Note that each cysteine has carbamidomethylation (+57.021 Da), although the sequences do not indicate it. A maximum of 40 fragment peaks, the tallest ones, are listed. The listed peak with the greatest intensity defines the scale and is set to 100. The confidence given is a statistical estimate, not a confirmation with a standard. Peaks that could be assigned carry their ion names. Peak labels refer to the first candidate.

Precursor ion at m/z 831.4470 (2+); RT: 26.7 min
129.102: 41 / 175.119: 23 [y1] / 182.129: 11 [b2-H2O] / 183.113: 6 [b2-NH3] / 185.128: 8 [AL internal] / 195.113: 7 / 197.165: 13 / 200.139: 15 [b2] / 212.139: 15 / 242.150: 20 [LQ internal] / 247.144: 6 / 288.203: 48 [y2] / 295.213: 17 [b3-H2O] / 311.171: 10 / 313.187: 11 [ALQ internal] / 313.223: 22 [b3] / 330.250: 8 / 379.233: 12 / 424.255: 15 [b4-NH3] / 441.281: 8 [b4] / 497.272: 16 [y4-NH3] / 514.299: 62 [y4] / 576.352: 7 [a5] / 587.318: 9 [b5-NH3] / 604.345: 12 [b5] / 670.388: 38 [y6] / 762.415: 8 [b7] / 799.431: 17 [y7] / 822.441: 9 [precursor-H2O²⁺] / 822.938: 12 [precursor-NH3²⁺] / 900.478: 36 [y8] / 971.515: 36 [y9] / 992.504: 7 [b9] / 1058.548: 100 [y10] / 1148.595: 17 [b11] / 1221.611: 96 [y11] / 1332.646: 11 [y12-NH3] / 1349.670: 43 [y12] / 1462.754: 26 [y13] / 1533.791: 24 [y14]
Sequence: KALQYSATEGVPELR
Conf.: secure, 99%
Alternative assignments: -
Elemental formula: C73H120N20O24 | Calculated monoisotopic mass: 1660.8784 Da | Backbone bonds with an ion: 12 of 14 | Protein match: Aminotransferase, class I (COPRO5265_0556, B5Y814) | Precursor neutral mass: 1660.879 Da | Order not shown by the fragments: G10-V11, P12-E13

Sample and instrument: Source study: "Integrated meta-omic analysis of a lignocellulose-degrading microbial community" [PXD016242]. Sample conditions: organism: SEM1b microbial consortium (Ruminiclostridium thermocellum, Coprothermobacter proteolyticus, Methanothermobacter thermautotrophicus and others); material: cells from culture; medium: spruce cellulose medium; time: 23 h. For digestion, trypsin was used. Spectra were recorded on Q Exactive using HCD fragmentation.